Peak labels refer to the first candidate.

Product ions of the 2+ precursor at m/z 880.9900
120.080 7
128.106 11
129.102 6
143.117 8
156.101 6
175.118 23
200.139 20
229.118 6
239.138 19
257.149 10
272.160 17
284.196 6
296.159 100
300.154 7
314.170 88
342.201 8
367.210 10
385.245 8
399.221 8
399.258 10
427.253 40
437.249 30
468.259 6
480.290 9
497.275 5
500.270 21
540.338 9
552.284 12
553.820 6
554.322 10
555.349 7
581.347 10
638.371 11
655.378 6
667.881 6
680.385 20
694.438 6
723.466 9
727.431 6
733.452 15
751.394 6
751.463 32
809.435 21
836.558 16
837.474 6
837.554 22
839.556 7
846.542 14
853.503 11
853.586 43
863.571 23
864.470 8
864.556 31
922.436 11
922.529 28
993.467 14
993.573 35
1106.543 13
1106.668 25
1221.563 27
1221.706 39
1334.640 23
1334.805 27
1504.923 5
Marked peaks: 175.118 [y(1)+], 437.249 [y(3)+], 552.284 [y(4)+], 497.275 [y(8)++], 553.820 [y(9)++], 667.881 [y(11)++], 156.101 [b(1)+], 257.149 [b(2)+], 314.170 [b(3)+], 427.253 [b(4)+], 540.338 [b(5)+], 239.138 [b(2)-H2O+], 296.159 [b(3)-H2O+], 128.106 [a(1)+], 399.258 [a(4)+], 272.160 [int TGL], 284.196 [int GLL], 300.154 [int DLA], 342.201 [int LLD], 385.245 [int TGLL], 399.221 [int GLLD]
First choice: [Acetyl]-LTGLLDLALEKDYVR
P(correct): 99%
Modifications: acetylation on the N-terminus
Molecular formula: C80H133N19O25
Theoretical neutral mass: 1759.9720 Da
Matched intensity: 39%
Bonds covered: 10 of 14
Taxon: Homo sapiens
Observed mass: 1759.965 Da

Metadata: Organism: Homo sapiens. The sample: clinical group: histologically normal; time: adult; material: pancreas; extract: SDS-PAGE gel protein fractionation; method: gel fractionation, LTQ Orbitrap Elite; fraction: 14. Proteolysis: trypsin. The method of fragmentation was HCD.